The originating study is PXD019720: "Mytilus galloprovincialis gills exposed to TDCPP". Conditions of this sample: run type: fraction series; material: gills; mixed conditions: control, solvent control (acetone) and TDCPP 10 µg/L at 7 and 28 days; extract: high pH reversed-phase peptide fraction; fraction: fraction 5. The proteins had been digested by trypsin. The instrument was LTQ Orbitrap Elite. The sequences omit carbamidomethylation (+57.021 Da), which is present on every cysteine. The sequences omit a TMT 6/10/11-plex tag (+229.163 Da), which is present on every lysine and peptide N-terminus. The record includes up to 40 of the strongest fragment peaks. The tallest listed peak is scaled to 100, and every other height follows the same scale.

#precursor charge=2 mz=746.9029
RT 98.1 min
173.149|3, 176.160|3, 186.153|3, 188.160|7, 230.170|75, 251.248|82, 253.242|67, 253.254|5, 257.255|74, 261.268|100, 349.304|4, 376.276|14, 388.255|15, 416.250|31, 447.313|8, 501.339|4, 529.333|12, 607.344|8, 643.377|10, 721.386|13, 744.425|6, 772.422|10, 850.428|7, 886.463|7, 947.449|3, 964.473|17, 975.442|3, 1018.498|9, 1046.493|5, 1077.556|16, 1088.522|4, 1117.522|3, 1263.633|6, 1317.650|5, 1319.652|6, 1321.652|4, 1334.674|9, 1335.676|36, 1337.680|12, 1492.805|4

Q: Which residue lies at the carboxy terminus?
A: Lysine (K)

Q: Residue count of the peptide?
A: It contains 8 residues.

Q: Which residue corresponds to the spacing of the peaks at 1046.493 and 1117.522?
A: The step is 71.029; alanine (A) has residue mass 71.037 and matches it.

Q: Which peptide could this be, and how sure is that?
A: WINENCAK (99%)

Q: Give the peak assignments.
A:
- y1, 376.276
- y2, 447.313
- y3, 607.344
- y4, 721.386
- y5, 850.428
- y6, 964.473
- y7, 1077.556
- b1, 416.250
- b2, 529.333
- b3, 643.377
- b4, 772.422
- b5, 886.463
- b6, 1046.493
- b7, 1117.522
- y6-NH3, 947.449
- a1, 388.255
- a2, 501.339
- a4, 744.425
- a6, 1018.498
- prec, 1492.805
- cleaved tag, 230.170

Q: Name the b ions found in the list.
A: b1, b2, b3, b4, b5, b6 and b7.